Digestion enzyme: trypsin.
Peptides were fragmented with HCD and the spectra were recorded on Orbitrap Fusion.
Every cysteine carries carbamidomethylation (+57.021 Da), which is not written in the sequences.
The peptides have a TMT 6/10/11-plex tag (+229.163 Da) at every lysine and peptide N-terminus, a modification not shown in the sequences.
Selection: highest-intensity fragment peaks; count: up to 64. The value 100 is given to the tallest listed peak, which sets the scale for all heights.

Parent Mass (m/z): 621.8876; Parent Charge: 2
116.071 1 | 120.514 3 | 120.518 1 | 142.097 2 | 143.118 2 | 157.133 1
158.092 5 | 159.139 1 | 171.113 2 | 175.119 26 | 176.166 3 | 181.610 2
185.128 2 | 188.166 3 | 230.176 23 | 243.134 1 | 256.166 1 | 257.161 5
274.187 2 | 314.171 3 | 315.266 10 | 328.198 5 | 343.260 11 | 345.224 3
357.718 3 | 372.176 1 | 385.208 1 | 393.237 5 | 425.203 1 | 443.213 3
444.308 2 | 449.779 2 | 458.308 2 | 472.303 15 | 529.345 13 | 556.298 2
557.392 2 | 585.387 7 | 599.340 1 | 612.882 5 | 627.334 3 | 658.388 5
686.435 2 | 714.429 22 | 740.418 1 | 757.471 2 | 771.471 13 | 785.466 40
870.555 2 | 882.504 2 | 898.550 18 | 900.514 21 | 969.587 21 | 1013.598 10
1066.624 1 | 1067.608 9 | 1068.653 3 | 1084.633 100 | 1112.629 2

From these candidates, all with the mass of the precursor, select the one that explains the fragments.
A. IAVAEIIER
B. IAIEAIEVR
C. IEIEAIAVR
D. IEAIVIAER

C
The b and y ions that match come to 4 for A, 6 for B, 16 for C and 6 for D.

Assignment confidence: 95%
Peak labels: {"175.119": "y1+", "274.187": "y2+", "345.224": "y3+", "458.308": "y4+", "529.345": "y5+", "658.388": "y6+", "771.471": "y7+", "900.514": "y8+", "343.260": "b1+", "472.303": "b2+", "585.387": "b3+", "714.429": "b4+", "785.466": "b5+", "898.550": "b6+", "969.587": "b7+", "1068.653": "b8+", "158.092": "y1-NH3+", "257.161": "y2-NH3+", "328.198": "y3-NH3+", "882.504": "y8-H2O+", "315.266": "a1+", "444.308": "a2+", "557.392": "a3+", "757.471": "a5+", "870.555": "a6+", "612.882": "p-H2O++", "143.118": "int. AV-CO", "157.133": "int. AI-CO", "171.113": "int. AV", "185.128": "int. AI", "243.134": "int. EI", "256.166": "int. AIA", "314.171": "int. IEA", "372.176": "int. EIE", "385.208": "int. EAIA", "443.213": "int. EIEA"}